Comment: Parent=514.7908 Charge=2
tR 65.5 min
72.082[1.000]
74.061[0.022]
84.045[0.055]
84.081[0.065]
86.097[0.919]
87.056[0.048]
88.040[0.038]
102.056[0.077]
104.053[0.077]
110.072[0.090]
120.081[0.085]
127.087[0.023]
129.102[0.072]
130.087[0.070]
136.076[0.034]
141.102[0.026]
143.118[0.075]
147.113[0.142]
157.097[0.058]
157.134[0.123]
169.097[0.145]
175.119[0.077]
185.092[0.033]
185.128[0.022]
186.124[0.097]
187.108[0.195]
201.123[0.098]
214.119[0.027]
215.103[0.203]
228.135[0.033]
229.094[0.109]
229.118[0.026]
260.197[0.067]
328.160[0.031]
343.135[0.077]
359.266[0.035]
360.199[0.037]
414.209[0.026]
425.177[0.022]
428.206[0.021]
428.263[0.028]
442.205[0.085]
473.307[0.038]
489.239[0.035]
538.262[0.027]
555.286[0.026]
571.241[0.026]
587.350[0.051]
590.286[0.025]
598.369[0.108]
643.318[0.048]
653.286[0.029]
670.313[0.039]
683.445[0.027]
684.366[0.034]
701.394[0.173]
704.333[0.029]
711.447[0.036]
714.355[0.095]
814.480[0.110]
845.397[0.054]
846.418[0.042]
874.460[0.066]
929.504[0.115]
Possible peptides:
1. VDINNNVLK (0.99)
Modified residues: none
Bonds covered: 8 of 8
Neutral mass: 1027.567 Da
Stretches of unproven order: none
Matched peaks:
72.082[1.000] [imm(V)]
74.061[0.022] [none]
84.045[0.055] [none]
84.081[0.065] [imm(K-NH3)]
86.097[0.919] [imm(L/I)]
87.056[0.048] [imm(N)]
88.040[0.038] [imm(D)]
102.056[0.077] [none]
104.053[0.077] [none]
110.072[0.090] [none]
120.081[0.085] [none]
127.087[0.023] [none]
129.102[0.072] [y1-H2O]
130.087[0.070] [y1-NH3]
136.076[0.034] [none]
141.102[0.026] [none]
143.118[0.075] [none]
147.113[0.142] [y1]
157.097[0.058] [none]
157.134[0.123] [none]
169.097[0.145] [none]
175.119[0.077] [none]
185.092[0.033] [none]
185.128[0.022] [none]
186.124[0.097] [int NV-CO]
187.108[0.195] [a2]
201.123[0.098] [int DI-CO]
214.119[0.027] [int NV]
215.103[0.203] [b2]
228.135[0.033] [int IN]
229.094[0.109] [int NN]
229.118[0.026] [int DI]
260.197[0.067] [y2]
328.160[0.031] [int NNV]
343.135[0.077] [int NNN]
359.266[0.035] [y3]
360.199[0.037] [none]
414.209[0.026] [none]
425.177[0.022] [none]
428.206[0.021] [none]
428.263[0.028] [none]
442.205[0.085] [int NNNV]
473.307[0.038] [y4]
489.239[0.035] [none]
538.262[0.027] [b5-H2O]
555.286[0.026] [none]
571.241[0.026] [none]
587.350[0.051] [y5]
590.286[0.025] [none]
598.369[0.108] [none]
643.318[0.048] [none]
653.286[0.029] [b6-NH3]
670.313[0.039] [b6]
683.445[0.027] [none]
684.366[0.034] [y6-NH3]
701.394[0.173] [y6]
704.333[0.029] [none]
711.447[0.036] [none]
714.355[0.095] [none]
814.480[0.110] [y7]
845.397[0.054] [none]
846.418[0.042] [none]
874.460[0.066] [none]
929.504[0.115] [y8]
Another precursor seems to contribute: RLASIGLENTEANR [z=3] - y1 175.119, y3 360.199, b4 428.263, y4 489.239, y5 590.286, b6 598.369, y6 704.333, b7 711.447

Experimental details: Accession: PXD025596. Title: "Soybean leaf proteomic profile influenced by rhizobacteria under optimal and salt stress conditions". Sample from Glycine max. The sample: material: leaf; setting: growth chamber, vermiculite; time: 28 days after planting. The protease here was trypsin. Tandem mass spectra were obtained on Q Exactive HF.